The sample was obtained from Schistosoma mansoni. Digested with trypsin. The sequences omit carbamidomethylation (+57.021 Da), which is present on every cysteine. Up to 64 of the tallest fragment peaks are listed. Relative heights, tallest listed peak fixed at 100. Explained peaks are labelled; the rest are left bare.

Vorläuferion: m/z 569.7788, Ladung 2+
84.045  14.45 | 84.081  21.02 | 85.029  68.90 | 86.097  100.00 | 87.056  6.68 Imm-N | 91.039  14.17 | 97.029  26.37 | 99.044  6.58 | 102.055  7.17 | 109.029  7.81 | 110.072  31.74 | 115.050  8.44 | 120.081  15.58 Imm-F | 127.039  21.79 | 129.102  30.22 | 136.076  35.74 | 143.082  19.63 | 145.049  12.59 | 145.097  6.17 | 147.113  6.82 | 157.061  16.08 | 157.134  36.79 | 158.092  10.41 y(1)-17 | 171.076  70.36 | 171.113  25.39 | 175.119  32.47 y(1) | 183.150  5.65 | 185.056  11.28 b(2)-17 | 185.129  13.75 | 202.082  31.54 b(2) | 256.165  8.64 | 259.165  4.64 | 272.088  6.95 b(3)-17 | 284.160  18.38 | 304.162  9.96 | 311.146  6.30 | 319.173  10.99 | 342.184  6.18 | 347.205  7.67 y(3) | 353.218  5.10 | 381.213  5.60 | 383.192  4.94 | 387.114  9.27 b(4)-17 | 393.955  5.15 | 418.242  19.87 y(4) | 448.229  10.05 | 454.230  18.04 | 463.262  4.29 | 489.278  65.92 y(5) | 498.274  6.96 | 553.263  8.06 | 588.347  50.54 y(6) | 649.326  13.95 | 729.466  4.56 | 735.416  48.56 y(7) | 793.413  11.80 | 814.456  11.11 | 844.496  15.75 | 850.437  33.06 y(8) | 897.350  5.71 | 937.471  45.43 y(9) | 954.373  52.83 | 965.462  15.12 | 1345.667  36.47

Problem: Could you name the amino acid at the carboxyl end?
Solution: R, arginine.

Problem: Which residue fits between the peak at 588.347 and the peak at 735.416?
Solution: Gap 147.069: phenylalanine (F), residue mass 147.068.

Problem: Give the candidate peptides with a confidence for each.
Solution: SNSDFVAAATR 99%

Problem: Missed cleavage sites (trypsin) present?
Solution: No, none.

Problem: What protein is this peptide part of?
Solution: Clu domain-containing protein (A0A5K4FAK0), residues 377 to 387.

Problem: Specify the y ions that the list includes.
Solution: y1, y3, y4, y5, y6, y7, y8 and y9.